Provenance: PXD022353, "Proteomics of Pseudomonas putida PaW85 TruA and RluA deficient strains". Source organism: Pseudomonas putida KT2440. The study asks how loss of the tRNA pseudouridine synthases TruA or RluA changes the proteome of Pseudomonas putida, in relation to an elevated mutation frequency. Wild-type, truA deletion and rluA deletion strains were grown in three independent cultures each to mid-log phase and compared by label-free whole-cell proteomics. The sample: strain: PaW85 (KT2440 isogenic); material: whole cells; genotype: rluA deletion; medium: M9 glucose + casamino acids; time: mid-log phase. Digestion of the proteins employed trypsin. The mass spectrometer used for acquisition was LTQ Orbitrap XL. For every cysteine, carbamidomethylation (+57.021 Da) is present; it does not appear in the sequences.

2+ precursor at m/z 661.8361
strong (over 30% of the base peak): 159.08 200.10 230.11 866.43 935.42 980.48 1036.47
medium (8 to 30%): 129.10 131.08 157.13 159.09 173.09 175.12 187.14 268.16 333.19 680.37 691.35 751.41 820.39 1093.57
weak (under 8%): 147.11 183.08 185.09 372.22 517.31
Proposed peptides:
1) SAALNDAYQTLR (confidence 99%)
PTMs: none | Elemental formula: C56H91N17O20 | Calculated mass: 1321.6626 Da | Precursor error: -3.8 ppm | Bond coverage: 8 of 11 | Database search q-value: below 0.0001 | Protein match: Co-chaperone protein HscB homolog (hscB, Q88PK5) | Protein positions: 54-65
What each peak is:
mz,ion
131.08,a(2)+
159.08,b(2)+
175.12,y(1)+
230.11,b(3)+
372.22,y(3)-NH3+
517.31,y(4)+
680.37,y(5)+
751.41,y(6)+
866.43,y(7)+
980.48,y(8)+
1093.57,y(9)+
Further peaks fit a co-eluting peptide: ATLTDESTAWAR (2+), giving b(2)+ 173.09, y(6)+ 691.35, y(7)+ 820.39, y(8)+ 935.42, y(9)+ 1036.47